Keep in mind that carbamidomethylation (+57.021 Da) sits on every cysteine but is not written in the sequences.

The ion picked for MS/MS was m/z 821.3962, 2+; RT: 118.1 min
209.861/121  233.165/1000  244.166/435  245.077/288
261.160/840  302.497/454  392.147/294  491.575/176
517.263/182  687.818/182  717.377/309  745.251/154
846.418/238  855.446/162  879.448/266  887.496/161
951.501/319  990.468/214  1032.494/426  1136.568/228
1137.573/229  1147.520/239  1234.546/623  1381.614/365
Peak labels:
mz,ion
233.165,a2
244.166,y2
261.160,b2
517.263,y5
717.377,y7
846.418,y8
1032.494,y9
1147.520,y10
1234.546,y11
1381.614,y12
Match: LFFSDWESLSGEPK [99%]
Elemental formula: C77H108N16O24
Mass error: +3.4 ppm
Explained intensity: 59%
Bond coverage: 8 of 13
Protein's organism: Homo sapiens
Neutral mass: 1640.778 Da
Order not fixed by the main ion series: L1-F2, S8-L9, S10-E12, P13-K14

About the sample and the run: Sample source (organism): Homo sapiens. Sample conditions: method: label-free LC-MS/MS, Q Exactive HF-X. Enzyme used for proteolysis: trypsin. The fragments were produced by HCD.